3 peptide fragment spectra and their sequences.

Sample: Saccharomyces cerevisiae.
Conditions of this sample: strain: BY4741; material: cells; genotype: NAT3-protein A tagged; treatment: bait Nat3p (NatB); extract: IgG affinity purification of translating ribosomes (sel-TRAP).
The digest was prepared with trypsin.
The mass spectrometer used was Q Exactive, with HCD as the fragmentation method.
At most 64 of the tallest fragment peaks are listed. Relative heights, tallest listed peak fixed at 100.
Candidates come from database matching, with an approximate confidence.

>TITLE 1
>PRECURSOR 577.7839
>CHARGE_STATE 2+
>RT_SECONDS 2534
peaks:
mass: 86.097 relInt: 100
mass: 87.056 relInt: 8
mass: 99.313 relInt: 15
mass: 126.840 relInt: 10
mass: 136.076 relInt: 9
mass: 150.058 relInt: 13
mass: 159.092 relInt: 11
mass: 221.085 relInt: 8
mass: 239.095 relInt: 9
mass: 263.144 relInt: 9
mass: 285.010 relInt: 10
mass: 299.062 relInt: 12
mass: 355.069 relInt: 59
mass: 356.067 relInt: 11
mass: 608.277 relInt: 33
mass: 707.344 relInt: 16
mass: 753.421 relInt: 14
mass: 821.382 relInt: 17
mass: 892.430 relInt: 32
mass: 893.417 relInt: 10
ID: AHNGDLVNAIM [99%]
What each peak is: [(86.097, "immonium L/I"), (87.056, "immonium N"), (150.058, "y1"), (239.095, "b5-H2O^2"), (263.144, "y2"), (608.277, "b6"), (707.344, "b7"), (821.382, "b8"), (892.430, "b9")]

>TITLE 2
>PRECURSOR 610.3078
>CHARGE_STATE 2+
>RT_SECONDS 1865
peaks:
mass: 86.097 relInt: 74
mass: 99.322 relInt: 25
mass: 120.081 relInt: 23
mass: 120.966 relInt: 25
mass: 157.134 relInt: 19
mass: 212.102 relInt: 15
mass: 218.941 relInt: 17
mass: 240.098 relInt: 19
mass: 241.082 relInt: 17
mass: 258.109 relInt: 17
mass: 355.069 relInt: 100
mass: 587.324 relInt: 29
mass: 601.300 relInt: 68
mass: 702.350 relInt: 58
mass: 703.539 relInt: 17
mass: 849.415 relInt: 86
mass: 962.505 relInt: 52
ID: QEIFDANVQR [90%]
What each peak is: [(86.097, "immonium L/I"), (120.081, "immonium F"), (240.098, "b2-H2O"), (241.082, "b2-NH3"), (258.109, "b2"), (587.324, "y5"), (601.300, "parent-H2O^2"), (702.350, "y6"), (849.415, "y7"), (962.505, "y8")]

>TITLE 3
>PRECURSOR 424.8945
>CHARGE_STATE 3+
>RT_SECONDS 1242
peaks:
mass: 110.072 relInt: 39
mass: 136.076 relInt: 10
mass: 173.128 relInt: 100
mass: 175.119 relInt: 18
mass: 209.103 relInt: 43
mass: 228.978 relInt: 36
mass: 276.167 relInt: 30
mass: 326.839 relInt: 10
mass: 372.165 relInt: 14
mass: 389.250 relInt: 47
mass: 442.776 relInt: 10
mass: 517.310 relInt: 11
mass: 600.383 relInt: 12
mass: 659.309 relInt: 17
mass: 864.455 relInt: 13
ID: EFPERPGALTR [99%]
What each peak is: [(175.119, "y1"), (276.167, "y2"), (389.250, "y3"), (517.310, "y5"), (659.309, "b5")]